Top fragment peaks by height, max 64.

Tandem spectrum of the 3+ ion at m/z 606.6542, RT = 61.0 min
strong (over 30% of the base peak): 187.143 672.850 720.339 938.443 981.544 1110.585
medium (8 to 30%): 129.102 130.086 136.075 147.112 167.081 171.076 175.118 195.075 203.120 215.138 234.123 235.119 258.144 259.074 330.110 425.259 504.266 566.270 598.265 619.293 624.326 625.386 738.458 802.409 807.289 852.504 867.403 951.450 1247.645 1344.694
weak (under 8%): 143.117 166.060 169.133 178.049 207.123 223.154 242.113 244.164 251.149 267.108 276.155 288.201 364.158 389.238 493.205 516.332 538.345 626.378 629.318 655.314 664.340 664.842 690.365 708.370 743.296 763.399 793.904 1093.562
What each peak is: 175.12 y1+ +R; 288.20 y2+ +I; 425.26 y3+ +H; 538.35 y4+ +L; 738.46 y6+ +LS; 852.50 y7+ +N; 981.54 y8+ +E; 1110.59 y9+ +E; 1247.65 y10+ +H; 624.33 y10++; 1344.69 y11+ +P; 672.85 y11++; 802.41 y14++ +TSA; 215.14 b2+ +TL; 708.37 b7+; 1093.56 y9-NH3+; 664.34 y11-NH3++; 793.90 y14-NH3++; 187.14 a2+; 207.12 int PH-CO; 223.15 int LH-CO; 235.12 int PH; 251.15 int LH; 267.11 int HE; 364.16 int PHE; 493.21 int PHEE; 664.84 y11-NH3++ M+1
Proposed peptide: TLTSAPHEENLSLHIR [99%]
Molecular formula: C78H128N24O26 | Precursor mass error: -1.3 ppm | Share of listed intensity explained: 51% | Cleavages seen: 11 of 15 | From protein: DUOX (MEDL_49121, A0A8S3TS27) | Measured neutral mass: 1816.941 Da

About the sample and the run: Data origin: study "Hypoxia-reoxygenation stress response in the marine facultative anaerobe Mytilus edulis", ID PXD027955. The sample originates from Mytilus edulis. Conditions of this sample: material: digestive gland mitochondria; extract: phosphoprotein enrichment; treatment: hypoxia-reoxygenation (10 min anoxia, 15 min reoxygenation). The protease here was trypsin. Instrument | Q Exactive.